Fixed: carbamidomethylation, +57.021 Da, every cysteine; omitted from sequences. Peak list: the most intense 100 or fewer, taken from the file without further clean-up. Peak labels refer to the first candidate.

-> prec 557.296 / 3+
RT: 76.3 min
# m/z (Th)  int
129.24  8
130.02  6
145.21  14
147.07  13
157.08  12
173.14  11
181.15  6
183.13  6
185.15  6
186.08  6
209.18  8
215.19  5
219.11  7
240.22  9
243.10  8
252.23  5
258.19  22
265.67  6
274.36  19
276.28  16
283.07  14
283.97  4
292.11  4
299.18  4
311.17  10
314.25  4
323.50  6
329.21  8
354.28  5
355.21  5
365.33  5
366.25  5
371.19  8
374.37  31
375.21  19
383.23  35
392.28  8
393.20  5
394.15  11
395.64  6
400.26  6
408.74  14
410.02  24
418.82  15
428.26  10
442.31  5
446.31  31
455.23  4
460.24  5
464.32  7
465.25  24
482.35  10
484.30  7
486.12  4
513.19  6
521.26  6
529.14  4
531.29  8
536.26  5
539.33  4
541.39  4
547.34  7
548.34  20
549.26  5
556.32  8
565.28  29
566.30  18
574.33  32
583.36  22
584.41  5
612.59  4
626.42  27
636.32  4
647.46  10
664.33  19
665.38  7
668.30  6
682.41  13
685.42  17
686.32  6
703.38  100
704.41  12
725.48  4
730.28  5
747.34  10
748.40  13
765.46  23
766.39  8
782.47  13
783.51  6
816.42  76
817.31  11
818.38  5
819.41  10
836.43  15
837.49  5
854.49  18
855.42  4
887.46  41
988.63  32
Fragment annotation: y6+ 703.38, y7+ 816.42, y8+ 887.46, b8-H2O++ or a4+ 383.23, y9+ 988.63, y5+ 574.33, y4+ 446.31, b6-H2O+ 565.28, b5-NH3+ 465.25, b8-H2O+ 765.46, b6+ 583.36, y2-H2O+ 258.19, y3+ 375.21, b7-H2O+ 664.33, b9+ 854.49, y6-H2O+ 685.42, y2+ 276.28, b9-H2O+ 836.43, b9-H2O++ 418.82, y7++ 408.74, b7+ 682.41, y1+ 147.07, y6+ 13C 704.41, y7+ 13C 817.31, b5+ 482.35, b8++ 392.28, b10++ 484.30, b6+ 13C 584.41, b9+ 13C 855.42
Sequence: QPANATVTAIEQAVEK [confident]
Mods: none; Chemical formula: C71H120N20O26; Monoisotopic mass: 1668.8683 Da; Explained intensity: 54%; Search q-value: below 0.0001

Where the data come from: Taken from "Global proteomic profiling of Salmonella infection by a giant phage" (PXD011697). Sample conditions: organism: Salmonella enterica serovar Typhimurium; material: cells; medium: M9CA medium with glucose. Digestion: trypsin. Which instrument? Orbitrap Fusion Lumos. Low-resolution MS/MS; allow 0.5 m/z on fragment masses.